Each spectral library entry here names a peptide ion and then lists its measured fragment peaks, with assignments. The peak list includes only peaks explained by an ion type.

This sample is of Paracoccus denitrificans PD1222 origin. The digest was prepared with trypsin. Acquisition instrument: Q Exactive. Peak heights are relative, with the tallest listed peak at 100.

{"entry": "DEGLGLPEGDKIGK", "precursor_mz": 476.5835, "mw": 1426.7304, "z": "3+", "mzs": [1013.558, 843.457, 825.447, 746.403, 640.327, 617.360, 527.243, 445.315, 422.233, 413.226, 399.150, 341.220, 302.098, 301.150, 245.077, 228.135, 217.082, 204.134, 187.108, 147.113, 130.087, 129.103, 102.056], "intensities": [5, 77, 5, 13, 10, 26, 9, 6, 100, 6, 11, 6, 42, 11, 57, 61, 93, 12, 29, 32, 27, 79, 19], "ion": ["y(10)", "y(8)", "y(8)-H2O", "y(7)", "int. PEGDKI", "y(6)", "int. PEGDK", "y(4)", "y(8)²⁺", "y(8)-H2O²⁺", "int. PEGD", "int. GLGL", "b(3)", "int. GDK", "b(2)", "int. GLG", "a(2)", "y(2)", "y(2)-NH3", "y(1)", "y(1)-NH3", "y(1)-H2O", "imm(E)"]}
Confidence: 0.99

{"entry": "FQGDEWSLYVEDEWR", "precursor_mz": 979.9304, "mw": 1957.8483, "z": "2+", "mzs": [1683.749, 1511.683, 1382.652, 1196.563, 1109.532, 996.447, 833.375, 763.304, 734.314, 605.270, 577.223, 490.243, 448.182, 361.201, 333.156, 316.129, 301.116, 276.135, 259.109, 186.089, 175.120, 159.092, 136.076], "intensities": [81, 13, 60, 100, 38, 99, 61, 9, 56, 24, 9, 29, 11, 34, 11, 8, 11, 70, 25, 7, 35, 13, 11], "ion": ["y(13)", "y(11)", "y(10)", "y(9)", "y(8)", "y(7)", "y(6)", "b(6)", "y(5)", "y(4)", "b(5)", "y(3)", "b(4)", "y(2)", "b(3)", "b(3)-NH3", "int. QGD", "b(2)", "b(2)-NH3", "int. QG", "y(1)", "imm(W)", "imm(Y)"]}
Confidence: 0.99

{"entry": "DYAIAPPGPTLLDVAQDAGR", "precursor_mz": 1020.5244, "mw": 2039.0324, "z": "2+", "mzs": [1577.842, 1506.794, 1409.741, 1312.689, 1255.664, 831.395, 789.417, 753.900, 716.369, 705.371, 617.300, 534.257, 463.219, 435.226, 418.204, 350.135, 332.124, 303.176, 279.098, 256.165, 252.134, 251.103, 244.093, 235.109, 185.129, 175.119, 169.097, 157.134, 141.103], "intensities": [10, 60, 18, 11, 5, 4, 5, 100, 9, 7, 2, 7, 17, 4, 2, 59, 1, 10, 23, 2, 1, 9, 2, 3, 4, 4, 4, 2, 2], "ion": ["y(16)", "y(15)", "y(14)", "y(13)", "y(12)", "y(8)", "y(16)²⁺", "y(15)²⁺", "y(7)", "y(14)²⁺", "y(6)", "b(5)", "b(4)", "a(4)", "y(4)", "b(3)", "b(3)-H2O", "y(3)", "b(2)", "int. AIA", "int. PPG", "a(2)", "int. QD", "int. YA", "int. AI", "y(1)", "int. AP", "int. AI-CO", "int. AP-CO"]}
Confidence: 0.99

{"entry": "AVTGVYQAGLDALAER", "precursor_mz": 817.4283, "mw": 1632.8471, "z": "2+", "mzs": [1362.696, 1305.685, 1206.614, 1043.551, 1026.528, 915.491, 844.452, 787.430, 674.350, 559.320, 488.283, 428.251, 421.210, 410.240, 400.257, 375.198, 363.165, 329.182, 311.172, 304.161, 292.129, 272.161, 258.145, 240.135, 201.124, 175.119, 171.113, 159.077, 143.118, 136.076], "intensities": [11, 4, 100, 40, 17, 76, 80, 4, 22, 44, 6, 18, 5, 4, 25, 14, 4, 56, 28, 3, 16, 11, 39, 4, 6, 25, 30, 10, 29, 55], "ion": ["y(13)", "y(12)", "y(11)", "y(10)", "y(10)-NH3", "y(9)", "y(8)", "y(7)", "y(6)", "y(5)", "y(4)", "b(5)", "int. TGVY", "b(5)-H2O", "a(5)", "y(3)", "int. YQA", "b(4)", "b(4)-H2O", "y(2)", "int. YQ", "b(3)", "int. VTG", "int. VTG-H2O", "int. VT", "y(1)", "b(2)", "int. TG", "a(2)", "imm(Y)"]}
Confidence: 0.99